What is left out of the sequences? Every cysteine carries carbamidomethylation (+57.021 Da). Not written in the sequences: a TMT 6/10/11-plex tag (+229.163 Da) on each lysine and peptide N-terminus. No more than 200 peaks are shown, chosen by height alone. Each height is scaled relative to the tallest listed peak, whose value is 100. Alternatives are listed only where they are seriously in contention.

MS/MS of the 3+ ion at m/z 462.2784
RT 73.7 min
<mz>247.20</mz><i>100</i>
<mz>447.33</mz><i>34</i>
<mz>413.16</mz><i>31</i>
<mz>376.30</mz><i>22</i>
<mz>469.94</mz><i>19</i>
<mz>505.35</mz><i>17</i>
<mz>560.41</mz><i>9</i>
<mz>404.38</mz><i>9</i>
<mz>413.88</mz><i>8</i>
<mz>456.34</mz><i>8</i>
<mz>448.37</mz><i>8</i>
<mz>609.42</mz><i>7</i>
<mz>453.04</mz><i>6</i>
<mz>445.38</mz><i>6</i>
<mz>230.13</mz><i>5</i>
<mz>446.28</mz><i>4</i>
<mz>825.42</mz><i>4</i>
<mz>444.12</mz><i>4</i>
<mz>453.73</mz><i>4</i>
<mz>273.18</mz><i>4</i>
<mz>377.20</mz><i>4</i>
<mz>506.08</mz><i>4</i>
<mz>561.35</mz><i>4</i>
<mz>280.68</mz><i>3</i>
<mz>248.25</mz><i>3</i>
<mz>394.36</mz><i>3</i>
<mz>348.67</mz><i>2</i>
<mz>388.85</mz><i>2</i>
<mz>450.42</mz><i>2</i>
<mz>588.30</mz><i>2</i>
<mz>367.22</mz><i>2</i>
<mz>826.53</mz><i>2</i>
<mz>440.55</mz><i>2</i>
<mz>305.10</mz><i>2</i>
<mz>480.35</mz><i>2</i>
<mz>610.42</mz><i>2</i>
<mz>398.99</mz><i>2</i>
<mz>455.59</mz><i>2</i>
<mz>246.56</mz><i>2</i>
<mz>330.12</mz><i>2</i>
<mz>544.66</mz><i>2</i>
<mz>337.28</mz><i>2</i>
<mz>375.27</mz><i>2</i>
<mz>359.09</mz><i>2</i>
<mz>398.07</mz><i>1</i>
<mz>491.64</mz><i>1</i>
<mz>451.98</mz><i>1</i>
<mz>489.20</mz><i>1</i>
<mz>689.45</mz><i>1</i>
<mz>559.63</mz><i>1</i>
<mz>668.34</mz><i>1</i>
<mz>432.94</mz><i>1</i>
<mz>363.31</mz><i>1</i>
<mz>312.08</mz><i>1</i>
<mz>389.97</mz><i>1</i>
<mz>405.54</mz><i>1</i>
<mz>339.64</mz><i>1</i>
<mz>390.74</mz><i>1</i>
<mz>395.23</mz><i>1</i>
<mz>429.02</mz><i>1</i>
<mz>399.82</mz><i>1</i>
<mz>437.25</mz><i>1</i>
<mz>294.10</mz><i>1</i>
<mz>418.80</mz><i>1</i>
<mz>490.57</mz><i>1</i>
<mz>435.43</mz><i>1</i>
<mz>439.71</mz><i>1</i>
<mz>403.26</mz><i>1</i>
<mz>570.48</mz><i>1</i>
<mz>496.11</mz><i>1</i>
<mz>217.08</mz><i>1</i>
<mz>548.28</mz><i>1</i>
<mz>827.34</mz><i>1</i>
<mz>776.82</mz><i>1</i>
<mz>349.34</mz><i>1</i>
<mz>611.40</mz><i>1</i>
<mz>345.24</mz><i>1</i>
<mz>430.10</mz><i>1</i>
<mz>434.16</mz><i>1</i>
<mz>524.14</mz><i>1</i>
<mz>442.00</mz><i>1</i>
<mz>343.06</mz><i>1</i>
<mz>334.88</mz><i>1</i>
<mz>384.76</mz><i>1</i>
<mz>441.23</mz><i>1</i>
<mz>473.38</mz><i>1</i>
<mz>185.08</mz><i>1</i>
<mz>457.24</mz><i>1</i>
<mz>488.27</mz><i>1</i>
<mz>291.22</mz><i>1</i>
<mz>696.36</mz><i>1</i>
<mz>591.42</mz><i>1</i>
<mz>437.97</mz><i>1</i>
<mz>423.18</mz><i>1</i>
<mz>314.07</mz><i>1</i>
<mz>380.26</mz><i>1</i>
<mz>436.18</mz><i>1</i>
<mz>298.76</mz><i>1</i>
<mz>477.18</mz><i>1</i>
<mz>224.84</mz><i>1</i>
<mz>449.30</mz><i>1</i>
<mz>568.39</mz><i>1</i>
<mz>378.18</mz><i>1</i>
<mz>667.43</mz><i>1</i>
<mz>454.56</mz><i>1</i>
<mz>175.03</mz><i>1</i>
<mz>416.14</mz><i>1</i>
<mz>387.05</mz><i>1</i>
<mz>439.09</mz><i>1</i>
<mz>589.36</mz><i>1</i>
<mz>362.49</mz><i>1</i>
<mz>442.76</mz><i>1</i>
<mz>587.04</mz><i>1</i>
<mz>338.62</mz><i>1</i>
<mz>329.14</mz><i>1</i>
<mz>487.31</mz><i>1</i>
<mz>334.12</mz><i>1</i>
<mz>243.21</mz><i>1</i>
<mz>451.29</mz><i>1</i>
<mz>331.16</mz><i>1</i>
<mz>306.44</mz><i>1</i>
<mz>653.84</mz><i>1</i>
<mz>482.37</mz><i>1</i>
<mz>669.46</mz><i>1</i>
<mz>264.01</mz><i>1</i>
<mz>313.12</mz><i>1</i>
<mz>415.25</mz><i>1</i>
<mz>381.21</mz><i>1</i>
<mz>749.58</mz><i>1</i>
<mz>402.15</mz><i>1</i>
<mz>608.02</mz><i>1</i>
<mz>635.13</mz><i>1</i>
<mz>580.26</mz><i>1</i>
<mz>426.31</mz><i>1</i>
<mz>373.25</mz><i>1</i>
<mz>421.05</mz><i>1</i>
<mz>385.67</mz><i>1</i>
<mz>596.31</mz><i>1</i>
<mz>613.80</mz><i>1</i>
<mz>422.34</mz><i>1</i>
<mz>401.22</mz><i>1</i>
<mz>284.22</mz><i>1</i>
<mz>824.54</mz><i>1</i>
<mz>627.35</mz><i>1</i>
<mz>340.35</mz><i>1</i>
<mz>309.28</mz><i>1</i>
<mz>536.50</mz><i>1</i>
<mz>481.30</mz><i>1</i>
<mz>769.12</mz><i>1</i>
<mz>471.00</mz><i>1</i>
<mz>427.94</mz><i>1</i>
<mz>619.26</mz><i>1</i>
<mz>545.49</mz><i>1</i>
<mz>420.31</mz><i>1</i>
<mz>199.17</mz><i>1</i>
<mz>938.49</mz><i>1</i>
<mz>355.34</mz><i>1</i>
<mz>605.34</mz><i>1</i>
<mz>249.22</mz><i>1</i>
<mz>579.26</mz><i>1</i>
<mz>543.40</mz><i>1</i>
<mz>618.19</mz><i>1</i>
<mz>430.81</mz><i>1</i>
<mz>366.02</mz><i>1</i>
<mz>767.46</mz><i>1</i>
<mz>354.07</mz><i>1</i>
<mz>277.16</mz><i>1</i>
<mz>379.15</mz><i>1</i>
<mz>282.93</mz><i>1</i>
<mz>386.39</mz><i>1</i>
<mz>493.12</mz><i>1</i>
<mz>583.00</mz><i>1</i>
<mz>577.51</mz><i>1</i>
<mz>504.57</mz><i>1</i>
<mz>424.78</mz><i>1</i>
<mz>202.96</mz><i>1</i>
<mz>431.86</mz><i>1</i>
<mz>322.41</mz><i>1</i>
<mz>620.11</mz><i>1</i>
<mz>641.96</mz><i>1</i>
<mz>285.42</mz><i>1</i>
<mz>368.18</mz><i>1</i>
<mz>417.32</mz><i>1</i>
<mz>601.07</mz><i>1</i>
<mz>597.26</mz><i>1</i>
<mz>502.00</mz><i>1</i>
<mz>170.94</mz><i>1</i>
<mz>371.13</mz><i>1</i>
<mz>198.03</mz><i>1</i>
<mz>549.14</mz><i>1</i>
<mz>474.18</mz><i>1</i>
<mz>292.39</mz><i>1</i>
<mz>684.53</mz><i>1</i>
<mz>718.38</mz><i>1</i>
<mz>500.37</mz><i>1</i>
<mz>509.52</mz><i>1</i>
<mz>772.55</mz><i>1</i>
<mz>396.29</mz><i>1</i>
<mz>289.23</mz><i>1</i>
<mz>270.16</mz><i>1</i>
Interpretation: HLESELAK [weak]; or HIESELAK [weak]
Measured neutral mass: 1383.813 Da
Fragment assignments for the first candidate:
m/z 280.68: y3++
m/z 305.10: b3++
m/z 348.67: b4++
m/z 367.22: b1
m/z 368.18: b1 iso1
m/z 376.30: y1
m/z 377.20: y1 iso1
m/z 388.85: y5++
m/z 404.38: b5-H2O++
m/z 413.16: b5++
m/z 447.33: y2
m/z 448.37: y2 iso1
m/z 453.73: y6++
m/z 456.34: precursor-H2O+++
m/z 469.94: b6++
m/z 505.35: b7++
m/z 560.41: y3
m/z 561.35: y3 iso1
m/z 609.42: b3
m/z 610.42: b3 iso1
m/z 825.42: b5
m/z 826.53: b5 iso1

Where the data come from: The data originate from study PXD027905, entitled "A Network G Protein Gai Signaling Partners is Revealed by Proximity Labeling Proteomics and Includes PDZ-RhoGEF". The biological source of the sample is Homo sapiens. Protease: trypsin. Fragmentation: CID; instrument: Orbitrap Fusion. Fragment m/z values are accurate only to about 0.5.